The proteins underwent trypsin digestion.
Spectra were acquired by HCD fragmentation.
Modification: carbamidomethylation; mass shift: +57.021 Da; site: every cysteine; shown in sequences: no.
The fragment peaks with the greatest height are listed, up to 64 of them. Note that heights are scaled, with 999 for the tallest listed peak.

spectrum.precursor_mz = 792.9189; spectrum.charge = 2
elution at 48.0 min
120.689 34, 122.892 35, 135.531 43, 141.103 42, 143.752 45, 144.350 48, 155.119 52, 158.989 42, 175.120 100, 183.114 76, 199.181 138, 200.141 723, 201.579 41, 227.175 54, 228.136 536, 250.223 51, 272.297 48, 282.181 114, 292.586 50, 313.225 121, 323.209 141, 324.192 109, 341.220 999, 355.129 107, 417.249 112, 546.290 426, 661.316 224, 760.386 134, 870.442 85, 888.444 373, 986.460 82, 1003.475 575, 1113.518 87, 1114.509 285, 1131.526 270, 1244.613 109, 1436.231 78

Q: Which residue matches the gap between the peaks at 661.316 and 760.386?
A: Here the gap is 99.070, a match for valine (V) with its residue mass of 99.068.

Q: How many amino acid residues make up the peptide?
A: The peptide has 13 residues.

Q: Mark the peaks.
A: 175.120 [y1] | 199.181 [int(LL-CO)] | 200.141 [a2] | 227.175 [int(LL)] | 228.136 [b2] | 313.225 [a3] | 323.209 [b3-H2O] | 324.192 [b3-NH3] | 341.220 [b3] | 417.249 [y3] | 546.290 [y4] | 661.316 [y5] | 760.386 [y6] | 870.442 [y7-H2O] | 888.444 [y7] | 1003.475 [y8] | 1113.518 [y9-H2O] | 1114.509 [y9-NH3] | 1131.526 [y9] | 1244.613 [y10]

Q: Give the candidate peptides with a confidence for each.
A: NLLLQN[+0.9840]QVDELER (0.98)

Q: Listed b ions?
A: b2 and b3.